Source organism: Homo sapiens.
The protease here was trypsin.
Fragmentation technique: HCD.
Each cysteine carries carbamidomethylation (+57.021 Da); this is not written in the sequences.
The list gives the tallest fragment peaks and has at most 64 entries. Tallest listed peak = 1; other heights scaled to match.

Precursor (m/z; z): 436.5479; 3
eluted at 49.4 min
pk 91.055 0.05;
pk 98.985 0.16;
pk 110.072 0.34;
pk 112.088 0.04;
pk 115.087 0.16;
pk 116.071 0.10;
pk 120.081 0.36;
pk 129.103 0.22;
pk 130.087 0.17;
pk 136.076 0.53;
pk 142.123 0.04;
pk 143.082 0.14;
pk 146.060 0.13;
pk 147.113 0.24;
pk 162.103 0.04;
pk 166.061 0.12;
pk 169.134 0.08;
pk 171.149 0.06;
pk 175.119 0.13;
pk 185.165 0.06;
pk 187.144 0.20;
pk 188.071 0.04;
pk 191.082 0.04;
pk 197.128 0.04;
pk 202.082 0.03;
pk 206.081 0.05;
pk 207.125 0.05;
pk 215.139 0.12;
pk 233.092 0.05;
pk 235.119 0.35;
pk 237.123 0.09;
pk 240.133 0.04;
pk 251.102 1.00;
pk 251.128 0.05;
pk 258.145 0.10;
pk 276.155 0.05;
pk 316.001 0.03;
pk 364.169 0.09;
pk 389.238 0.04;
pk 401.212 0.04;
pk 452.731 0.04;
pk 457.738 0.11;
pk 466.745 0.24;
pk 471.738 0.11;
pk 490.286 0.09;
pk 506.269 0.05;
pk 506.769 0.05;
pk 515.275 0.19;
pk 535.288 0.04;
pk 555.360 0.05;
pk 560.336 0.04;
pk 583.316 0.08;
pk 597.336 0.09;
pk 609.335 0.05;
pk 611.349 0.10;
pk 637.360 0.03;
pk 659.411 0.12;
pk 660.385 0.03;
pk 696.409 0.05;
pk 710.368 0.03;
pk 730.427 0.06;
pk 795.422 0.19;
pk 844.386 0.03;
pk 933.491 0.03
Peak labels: 147.113 (y(1)); 276.155 (y(2)); 389.238 (y(3)); 490.286 (y(4)); 637.360 (y(5)); 795.422 (y(7)); 466.745 (y(8)^2); 515.275 (y(9)^2); 129.103 (y(1)-H2O); 130.087 (y(1)-NH3); 258.145 (y(2)-H2O); 457.738 (y(8)-H2O^2); 506.269 (y(9)-H2O^2); 251.102 (a(2)); 187.144 (int(TL-CO)); 197.128 (int(TL-H2O)); 207.125 (int(PH-CO)); 215.139 (int(TL)); 235.119 (int(PH)); 110.072 (imm(H)); 120.081 (imm(F)); 136.076 (imm(Y)); 506.769 (y(9)-H2O^2 13C)
Peptide matches:
* DYPHSAFTLEK (0.99)
Modified residues: none
Molecular formula: C60H86N14O19
Calculated mass: 1306.6194 Da
Source protein: NGFI-A-binding protein 1 (NAB1, Q13506)
Position in protein: 466-476
Protein's organism: Homo sapiens
Stretches of unproven order: D1-Y2, S5-A6